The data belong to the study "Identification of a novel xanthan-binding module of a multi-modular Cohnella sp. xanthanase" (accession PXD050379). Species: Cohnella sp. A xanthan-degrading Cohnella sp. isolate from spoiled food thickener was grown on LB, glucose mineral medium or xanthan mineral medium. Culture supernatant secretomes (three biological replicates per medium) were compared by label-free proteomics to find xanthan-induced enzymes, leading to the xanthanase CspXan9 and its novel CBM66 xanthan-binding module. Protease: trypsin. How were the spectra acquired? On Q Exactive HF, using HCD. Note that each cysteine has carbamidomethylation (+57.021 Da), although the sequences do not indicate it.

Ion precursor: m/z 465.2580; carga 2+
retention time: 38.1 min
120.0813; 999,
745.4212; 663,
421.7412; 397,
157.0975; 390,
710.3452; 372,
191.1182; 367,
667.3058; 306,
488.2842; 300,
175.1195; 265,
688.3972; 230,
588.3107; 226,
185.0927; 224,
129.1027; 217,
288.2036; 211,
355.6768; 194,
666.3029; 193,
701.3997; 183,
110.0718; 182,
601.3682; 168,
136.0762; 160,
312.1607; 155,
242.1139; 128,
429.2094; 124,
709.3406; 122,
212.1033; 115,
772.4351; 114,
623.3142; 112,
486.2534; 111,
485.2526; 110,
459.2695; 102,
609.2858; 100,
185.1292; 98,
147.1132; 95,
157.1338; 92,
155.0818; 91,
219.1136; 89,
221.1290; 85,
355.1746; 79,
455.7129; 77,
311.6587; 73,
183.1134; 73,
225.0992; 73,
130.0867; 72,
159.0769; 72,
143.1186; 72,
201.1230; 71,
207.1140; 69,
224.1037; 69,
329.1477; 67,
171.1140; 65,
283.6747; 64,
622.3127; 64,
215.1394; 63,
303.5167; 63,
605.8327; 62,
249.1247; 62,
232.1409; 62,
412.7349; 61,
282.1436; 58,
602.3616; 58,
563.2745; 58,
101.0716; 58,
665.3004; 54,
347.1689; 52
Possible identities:
1. SPGSIAELR | very high, 99%
PTMs: none
Elemental formula: C39H68N12O14
Bonds covered: 7 of 8
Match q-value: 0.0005
Protein: Isoleucine--tRNA ligase (ileS, A0ABT6TJS1)
Residues: 470-478
Measured neutral mass: 928.501 Da
Marked peaks: 157.10 is a2, 175.12 is y1, 185.09 is b2, 224.10 is b3-H2O, 242.11 is b3, 288.20 is y2, 329.15 is b4, 412.73 is y8-H2O 2+, 421.74 is y8 2+, 488.28 is y4, 601.37 is y5, 688.40 is y6, 745.42 is y7